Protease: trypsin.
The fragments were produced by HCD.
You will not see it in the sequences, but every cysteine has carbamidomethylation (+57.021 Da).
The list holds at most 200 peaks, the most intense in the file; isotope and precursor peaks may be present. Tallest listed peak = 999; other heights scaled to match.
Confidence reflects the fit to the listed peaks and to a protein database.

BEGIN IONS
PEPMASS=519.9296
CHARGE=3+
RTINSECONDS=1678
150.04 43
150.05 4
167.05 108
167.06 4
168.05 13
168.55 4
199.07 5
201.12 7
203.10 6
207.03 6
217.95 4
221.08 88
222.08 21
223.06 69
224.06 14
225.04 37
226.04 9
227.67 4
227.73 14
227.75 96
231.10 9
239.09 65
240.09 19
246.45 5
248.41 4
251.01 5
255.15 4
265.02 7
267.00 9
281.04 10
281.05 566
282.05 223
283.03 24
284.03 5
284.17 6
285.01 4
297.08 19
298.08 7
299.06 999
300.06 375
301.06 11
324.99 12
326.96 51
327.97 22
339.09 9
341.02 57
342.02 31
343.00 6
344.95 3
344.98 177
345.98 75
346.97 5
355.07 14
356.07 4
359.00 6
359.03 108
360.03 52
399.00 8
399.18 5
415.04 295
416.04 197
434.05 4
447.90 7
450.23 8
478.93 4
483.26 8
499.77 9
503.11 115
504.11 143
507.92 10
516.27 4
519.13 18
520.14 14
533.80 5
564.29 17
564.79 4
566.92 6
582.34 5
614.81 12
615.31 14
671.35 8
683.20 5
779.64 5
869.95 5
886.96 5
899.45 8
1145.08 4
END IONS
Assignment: ESLTEVSETVAQHK, 60%
Peak identities: [(199.07, "b2-H2O"), (284.17, "y2"), (447.90, "y12^3+"), (450.23, "y8^2+"), (483.26, "y4"), (499.77, "y9^2+"), (564.29, "y10^2+"), (582.34, "y5"), (614.81, "y11^2+"), (615.31, "y11^2+ 13C"), (671.35, "y12^2+"), (899.45, "y8")]